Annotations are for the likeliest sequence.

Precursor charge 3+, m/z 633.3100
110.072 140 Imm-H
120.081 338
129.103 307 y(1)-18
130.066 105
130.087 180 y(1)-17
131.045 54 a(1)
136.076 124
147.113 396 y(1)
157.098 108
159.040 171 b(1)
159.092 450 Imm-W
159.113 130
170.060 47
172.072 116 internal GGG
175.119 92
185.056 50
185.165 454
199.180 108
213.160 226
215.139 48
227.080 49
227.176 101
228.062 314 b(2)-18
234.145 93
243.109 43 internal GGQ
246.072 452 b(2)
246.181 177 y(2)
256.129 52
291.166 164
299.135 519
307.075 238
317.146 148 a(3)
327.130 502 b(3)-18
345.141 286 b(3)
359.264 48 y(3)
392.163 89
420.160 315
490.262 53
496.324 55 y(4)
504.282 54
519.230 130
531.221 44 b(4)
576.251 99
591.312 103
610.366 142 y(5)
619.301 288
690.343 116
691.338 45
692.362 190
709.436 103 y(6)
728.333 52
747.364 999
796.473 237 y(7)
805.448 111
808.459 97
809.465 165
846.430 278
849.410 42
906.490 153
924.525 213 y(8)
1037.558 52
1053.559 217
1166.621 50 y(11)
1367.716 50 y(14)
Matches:
#1 [+43.0058]-DSVWGSGGGQQSVNHLVK [0.99]
Chemical formula: C80H124N26O28
Calculated mass: 1896.9078 Da
Precursor mass error: +0.2 ppm
Taxon: Homo sapiens
Observed mass: 1896.908 Da
Stretches of unproven order: G5-G7, G8-Q10

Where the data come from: The material is from Homo sapiens. Recorded for this sample: strain: HEK293T; material: cells; method: Q Exactive, data-dependent MS/MS. Digest: trypsin. The data were collected using HCD fragmentation.